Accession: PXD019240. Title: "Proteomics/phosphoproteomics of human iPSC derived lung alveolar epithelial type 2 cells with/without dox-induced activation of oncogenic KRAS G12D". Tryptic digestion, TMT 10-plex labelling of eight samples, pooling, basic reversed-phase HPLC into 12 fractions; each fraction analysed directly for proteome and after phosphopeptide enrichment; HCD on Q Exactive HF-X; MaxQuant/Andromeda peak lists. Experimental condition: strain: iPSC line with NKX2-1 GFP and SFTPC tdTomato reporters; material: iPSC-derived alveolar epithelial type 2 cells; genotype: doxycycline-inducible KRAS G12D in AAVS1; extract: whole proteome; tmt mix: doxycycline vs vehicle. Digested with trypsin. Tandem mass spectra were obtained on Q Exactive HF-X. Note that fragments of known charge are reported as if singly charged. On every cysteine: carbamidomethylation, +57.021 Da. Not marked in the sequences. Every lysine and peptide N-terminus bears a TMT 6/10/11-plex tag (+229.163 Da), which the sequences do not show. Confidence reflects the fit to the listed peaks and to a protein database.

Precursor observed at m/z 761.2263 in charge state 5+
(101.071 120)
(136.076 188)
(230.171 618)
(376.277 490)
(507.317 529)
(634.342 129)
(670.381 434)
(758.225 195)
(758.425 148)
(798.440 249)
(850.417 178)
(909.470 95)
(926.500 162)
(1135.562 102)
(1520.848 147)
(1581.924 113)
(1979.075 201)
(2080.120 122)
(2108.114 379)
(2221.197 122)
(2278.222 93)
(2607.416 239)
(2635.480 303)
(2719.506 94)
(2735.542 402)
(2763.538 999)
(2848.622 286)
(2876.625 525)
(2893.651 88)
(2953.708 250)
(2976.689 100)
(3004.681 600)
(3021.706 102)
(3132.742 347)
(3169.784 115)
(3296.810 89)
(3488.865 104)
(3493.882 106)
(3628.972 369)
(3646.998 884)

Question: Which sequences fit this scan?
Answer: FQESEERPKLFEELGKQIQQYMK
Est. probability: 99%

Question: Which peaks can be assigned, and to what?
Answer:
- immonium Q, 101.071
- immonium Y, 136.076
- whole tag, 230.171
- y1, 376.277
- y2, 507.317
- b3, 634.342
- y3, 670.381
- y4, 798.440
- b5, 850.417
- y5-NH3, 909.470
- y5, 926.500
- b7, 1135.562
- y9, 1581.924
- b12, 1979.075
- a13, 2080.120
- b13, 2108.114
- b14, 2221.197
- b15, 2278.222
- b16, 2635.480
- a17, 2735.542
- b17, 2763.538
- a18, 2848.622
- b18, 2876.625
- a19, 2976.689
- b19, 3004.681
- b20, 3132.742

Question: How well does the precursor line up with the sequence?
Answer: Expected m/z 761.2262; deviation +0.1 ppm.